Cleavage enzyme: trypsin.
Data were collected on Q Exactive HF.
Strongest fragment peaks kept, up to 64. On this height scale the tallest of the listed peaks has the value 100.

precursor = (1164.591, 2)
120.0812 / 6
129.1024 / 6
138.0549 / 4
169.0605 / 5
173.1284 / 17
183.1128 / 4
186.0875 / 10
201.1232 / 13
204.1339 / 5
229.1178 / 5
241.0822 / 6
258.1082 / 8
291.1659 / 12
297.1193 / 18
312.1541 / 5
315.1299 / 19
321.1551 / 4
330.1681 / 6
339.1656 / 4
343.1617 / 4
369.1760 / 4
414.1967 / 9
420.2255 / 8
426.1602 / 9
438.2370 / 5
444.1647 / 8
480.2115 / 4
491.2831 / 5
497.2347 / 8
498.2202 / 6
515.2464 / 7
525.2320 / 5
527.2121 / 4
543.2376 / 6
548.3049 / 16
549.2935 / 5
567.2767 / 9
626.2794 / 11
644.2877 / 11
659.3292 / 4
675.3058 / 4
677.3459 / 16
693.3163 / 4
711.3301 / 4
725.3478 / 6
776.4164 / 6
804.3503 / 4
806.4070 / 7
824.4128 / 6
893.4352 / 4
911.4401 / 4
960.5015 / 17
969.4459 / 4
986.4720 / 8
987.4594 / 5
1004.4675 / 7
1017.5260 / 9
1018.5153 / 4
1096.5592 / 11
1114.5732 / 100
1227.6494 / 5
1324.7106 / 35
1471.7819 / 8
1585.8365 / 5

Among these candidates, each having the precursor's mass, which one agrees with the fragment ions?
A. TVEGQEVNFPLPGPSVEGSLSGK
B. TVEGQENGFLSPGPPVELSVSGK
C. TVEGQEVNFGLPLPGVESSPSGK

A

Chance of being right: 0.99
Identified fragments: immonium F (120.0812); y1-H2O (129.1024); a2 (173.1284); b2-H2O (183.1128); internal GQ (186.0875); b2 (201.1232); y2 (204.1339); internal VE (229.1178); internal QE (258.1082); y3 (291.1659); internal EGQ-H2O (297.1193); b3-H2O (312.1541); internal EGQ (315.1299); b3 (330.1681); internal PGPS (339.1656); internal EVN (343.1617); b4-H2O (369.1760); internal VEGQ (414.1967); internal PGPSV (438.2370); y5 (491.2831); b5-H2O (497.2347); b5-NH3 (498.2202); b5 (515.2464); y6 (548.3049); internal PGPSVE (567.2767); b6-H2O (626.2794); b6 (644.2877); y7-H2O (659.3292); y7 (677.3459); b7-H2O (725.3478); y8 (776.4164); y10 (960.5015); b9 (1004.4675); y11 (1017.5260); y12-H2O (1096.5592); y12 (1114.5732); y13 (1227.6494); y14 (1324.7106); y15 (1471.7819); y16 (1585.8365)